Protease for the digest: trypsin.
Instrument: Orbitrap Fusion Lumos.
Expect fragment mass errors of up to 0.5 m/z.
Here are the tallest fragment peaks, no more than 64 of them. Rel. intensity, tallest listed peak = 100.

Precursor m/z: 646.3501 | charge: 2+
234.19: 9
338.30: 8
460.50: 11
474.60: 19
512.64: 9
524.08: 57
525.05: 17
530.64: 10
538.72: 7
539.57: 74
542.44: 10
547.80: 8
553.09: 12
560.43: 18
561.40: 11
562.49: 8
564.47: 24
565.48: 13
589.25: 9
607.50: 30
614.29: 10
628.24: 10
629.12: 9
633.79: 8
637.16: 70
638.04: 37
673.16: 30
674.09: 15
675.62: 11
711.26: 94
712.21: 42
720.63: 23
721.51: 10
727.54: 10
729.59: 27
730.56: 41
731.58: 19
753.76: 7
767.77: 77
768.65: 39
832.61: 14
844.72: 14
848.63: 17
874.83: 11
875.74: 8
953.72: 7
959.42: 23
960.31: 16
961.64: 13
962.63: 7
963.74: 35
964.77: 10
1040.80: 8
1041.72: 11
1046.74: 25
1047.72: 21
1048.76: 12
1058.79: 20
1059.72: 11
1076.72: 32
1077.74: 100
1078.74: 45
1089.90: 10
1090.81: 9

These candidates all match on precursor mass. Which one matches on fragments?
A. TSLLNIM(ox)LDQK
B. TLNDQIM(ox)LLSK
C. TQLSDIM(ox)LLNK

Answer: B
Matched b and y ions: 0 for A, 10 for B and 0 for C.

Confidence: confident
Marked peaks:
234.19	y2+
460.50	y4+
539.57	y9++
607.50	y5+
637.16	precursor-H2O++
720.63	y6+
721.51	y6+ isotope
832.61	b7+
848.63	y7+
963.74	y8+
964.77	y8+ isotope
1040.80	b9-H2O+
1041.72	b9-NH3+
1058.79	b9+
1077.74	y9+
1078.74	y9+ isotope